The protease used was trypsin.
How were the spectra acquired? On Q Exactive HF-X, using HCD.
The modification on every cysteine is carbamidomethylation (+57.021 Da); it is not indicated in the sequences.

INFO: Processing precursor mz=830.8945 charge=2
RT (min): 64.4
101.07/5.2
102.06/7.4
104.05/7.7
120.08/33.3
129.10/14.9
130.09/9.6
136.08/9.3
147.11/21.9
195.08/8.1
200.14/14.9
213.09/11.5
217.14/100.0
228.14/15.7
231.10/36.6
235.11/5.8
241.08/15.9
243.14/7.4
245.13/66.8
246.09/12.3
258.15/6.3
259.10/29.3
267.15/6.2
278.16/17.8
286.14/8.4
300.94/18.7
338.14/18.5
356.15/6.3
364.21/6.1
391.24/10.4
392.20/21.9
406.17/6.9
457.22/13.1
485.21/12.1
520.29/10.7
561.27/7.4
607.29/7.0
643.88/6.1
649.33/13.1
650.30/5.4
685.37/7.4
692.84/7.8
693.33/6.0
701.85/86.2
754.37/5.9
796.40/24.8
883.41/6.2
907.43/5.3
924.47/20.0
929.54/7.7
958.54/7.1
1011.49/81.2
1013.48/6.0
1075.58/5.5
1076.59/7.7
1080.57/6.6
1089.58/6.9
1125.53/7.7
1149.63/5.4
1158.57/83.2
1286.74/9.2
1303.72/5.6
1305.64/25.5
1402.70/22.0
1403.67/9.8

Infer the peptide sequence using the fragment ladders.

The precursor, m/z 830.8945 with charge state 2+, has neutral mass 1659.774 Da.

We read the y series from the C-terminus, starting from water plus a proton (19.018):
y1 147.11: +128.09 = K
y2 278.16: +131.05 = M
y3 391.24: +113.08 = L/I
y4 520.29: +129.05 = E
y5 649.33: +129.04 = E
y6 796.40: +147.07 = F
y7 924.47: +128.07 = Q
y8 1011.49: +87.02 = S
y9 1158.57: +147.08 = F
y10 1305.64: +147.07 = F
y11 1402.70: +97.06 = P
What remains between the final y ion and the whole peptide (MH+)? 258.08 = possibly E + E

b ladder, starting at 1.007 for a proton, read from the N-terminus:
b2 259.10: +258.09 = possibly E + E
b3 356.15: +97.05 = P

Result: [258.09]PFFSQFEELMK, incomplete where a mass is shown. Mass does not tell L from I, so L stands for either.

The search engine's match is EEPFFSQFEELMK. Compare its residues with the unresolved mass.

Gap 258.09 -> EE (258.085)
Whole peptide: calculated 1659.749 Da, measured 1659.774.

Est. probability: 99%
Assignments: 147.11 -> y1, 278.16 -> y2, 391.24 -> y3, 520.29 -> y4, 649.33 -> y5, 796.40 -> y6, 924.47 -> y7, 1011.49 -> y8, 1158.57 -> y9, 1305.64 -> y10, 1402.70 -> y11, 701.85 -> y11²⁺, 259.10 -> b2, 356.15 -> b3, 129.10 -> y1-H2O, 130.09 -> y1-NH3, 907.43 -> y7-NH3, 692.84 -> y11-H2O²⁺, 693.33 -> y11-NH3²⁺, 241.08 -> b2-H2O, 338.14 -> b3-H2O, 485.21 -> b4-H2O, 102.06 -> a1, 231.10 -> a2, 217.14 -> internal PF-CO, 235.11 -> internal FS, 243.14 -> internal EL, 245.13 -> internal PF, 392.20 -> internal PFF, 406.17 -> internal FEE, 754.37 -> internal PFFSQF, 101.07 -> immonium Q, 104.05 -> immonium M, 120.08 -> immonium F